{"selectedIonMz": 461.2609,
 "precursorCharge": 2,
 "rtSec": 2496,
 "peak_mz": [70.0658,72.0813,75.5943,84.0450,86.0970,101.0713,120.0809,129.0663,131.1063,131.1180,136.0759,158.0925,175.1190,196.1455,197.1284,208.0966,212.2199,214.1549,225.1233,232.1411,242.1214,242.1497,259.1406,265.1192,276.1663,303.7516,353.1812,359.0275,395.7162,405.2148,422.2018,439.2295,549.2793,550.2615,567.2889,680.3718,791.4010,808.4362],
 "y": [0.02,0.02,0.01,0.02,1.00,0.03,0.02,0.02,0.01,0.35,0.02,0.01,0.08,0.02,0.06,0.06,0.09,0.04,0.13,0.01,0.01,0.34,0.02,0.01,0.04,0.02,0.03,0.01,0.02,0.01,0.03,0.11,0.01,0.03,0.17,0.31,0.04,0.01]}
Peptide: LQIQYTR
Confidence in the match: secure
Calculated mass: 920.5080 Da
Intensity explained: 77%
Backbone bonds with an ion: 6 of 6
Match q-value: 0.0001
Species: Fructobacillus tropaeoli
Precursor neutral mass: 920.507 Da
Stretches of unproven order: none
Labelled peaks: [(86.0970, "Imm-L/I"), (242.1497, "b(2)"), (680.3718, "y(5)"), (567.2889, "y(4)"), (225.1233, "b(2)-NH3"), (439.2295, "y(3)"), (175.1190, "y(1)"), (276.1663, "y(2)"), (791.4010, "y(6)-NH3"), (214.1549, "a(2)"), (101.0713, "Imm-Q"), (550.2615, "y(4)-NH3"), (422.2018, "y(3)-NH3"), (84.0450, "Imm-Q-NH3"), (395.7162, "y(6)-H2O²⁺"), (259.1406, "y(2)-NH3"), (136.0759, "Imm-Y"), (549.2793, "y(4)-H2O"), (158.0925, "y(1)-NH3"), (808.4362, "y(6)"), (265.1192, "int(YT)"), (405.2148, "int(IQY)")]

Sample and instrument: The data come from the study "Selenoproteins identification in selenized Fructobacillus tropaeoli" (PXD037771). Material from Fructobacillus tropaeoli was analysed. The sample: strain: CRL 2034; material: cell-free extract; medium: MRSf; time: 24 h growth; extract: size-exclusion chromatography selenium peak fraction, trypsin digest. The proteins underwent trypsin digestion. The spectra come from Q Exactive HF, and fragmentation was by HCD.